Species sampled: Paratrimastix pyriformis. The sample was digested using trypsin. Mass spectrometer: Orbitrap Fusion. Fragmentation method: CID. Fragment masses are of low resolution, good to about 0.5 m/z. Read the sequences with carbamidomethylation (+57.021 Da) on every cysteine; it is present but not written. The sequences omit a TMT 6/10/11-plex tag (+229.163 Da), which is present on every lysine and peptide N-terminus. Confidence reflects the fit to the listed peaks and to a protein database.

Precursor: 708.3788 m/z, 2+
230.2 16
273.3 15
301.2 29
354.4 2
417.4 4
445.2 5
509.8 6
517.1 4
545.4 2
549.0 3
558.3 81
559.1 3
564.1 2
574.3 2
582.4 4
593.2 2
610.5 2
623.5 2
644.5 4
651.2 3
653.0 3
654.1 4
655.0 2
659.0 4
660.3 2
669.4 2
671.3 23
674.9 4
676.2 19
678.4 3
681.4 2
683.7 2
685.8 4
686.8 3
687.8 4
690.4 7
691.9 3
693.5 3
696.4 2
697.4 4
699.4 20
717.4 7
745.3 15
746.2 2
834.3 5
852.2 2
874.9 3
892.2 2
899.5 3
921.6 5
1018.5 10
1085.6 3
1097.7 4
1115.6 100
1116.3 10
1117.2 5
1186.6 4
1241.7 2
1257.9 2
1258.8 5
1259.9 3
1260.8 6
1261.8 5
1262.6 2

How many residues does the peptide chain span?
It contains 12 residues.

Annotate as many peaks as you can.
517.1 y5
574.3 y6 +G
671.3 y7 +P
834.3 y8 +Y
1018.5 y10 +PS
509.8 y10^2
1115.6 y11 +P
558.3 y11^2
301.2 b1 +A
582.4 b4 +PPS
745.3 b5 +Y
899.5 b7 +PG
1241.7 b11
273.3 a1
717.4 a5
699.4 parent-18^2
746.2 b5 M+1

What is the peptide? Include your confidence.
1) APPSYPGPSASR (0.99)

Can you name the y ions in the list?
y5, y6, y7, y8, y10 and y11.

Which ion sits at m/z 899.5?
The peak at m/z 899.5 is assigned to b7, which represents the first 7 residues (APPSYPG), charge 1+.

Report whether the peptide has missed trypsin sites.
No.

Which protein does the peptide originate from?
RRM domain-containing protein (PAPYR_634, A0ABQ8UU42), residues 651 to 662.